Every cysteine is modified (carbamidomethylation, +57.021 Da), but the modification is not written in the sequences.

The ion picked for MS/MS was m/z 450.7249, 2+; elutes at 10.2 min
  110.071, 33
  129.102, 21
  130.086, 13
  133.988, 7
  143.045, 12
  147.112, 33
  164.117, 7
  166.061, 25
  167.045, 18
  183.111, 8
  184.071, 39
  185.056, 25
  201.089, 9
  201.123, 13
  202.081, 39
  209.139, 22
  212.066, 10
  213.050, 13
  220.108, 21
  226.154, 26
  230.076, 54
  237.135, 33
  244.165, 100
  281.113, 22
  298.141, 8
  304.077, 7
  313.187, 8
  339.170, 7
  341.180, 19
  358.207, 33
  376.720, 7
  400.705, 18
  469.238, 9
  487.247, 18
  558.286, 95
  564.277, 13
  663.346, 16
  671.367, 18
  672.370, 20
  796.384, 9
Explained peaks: 147.112 = y1 +K | 244.165 = y2 +P | 358.207 = y3 +N | 487.247 = y4 +E | 558.286 = y5 +A | 671.367 = y6 +I | 230.076 = b2 +ND | 129.102 = y1-H2O | 130.086 = y1-NH3 | 226.154 = y2-H2O | 341.180 = y3-NH3 | 469.238 = y4-H2O | 212.066 = b2-H2O | 213.050 = b2-NH3 | 202.081 = a2
Sequences that fit:
1. NDIAENPK | 0.99
Mods: none; Monoisotopic mass: 899.4349 Da; Share of listed intensity explained: 55%; Residues the ladder does not order: N1-D2

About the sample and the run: Proteolytic enzyme: trypsin. Note that the data were acquired on Q Exactive with HCD fragmentation.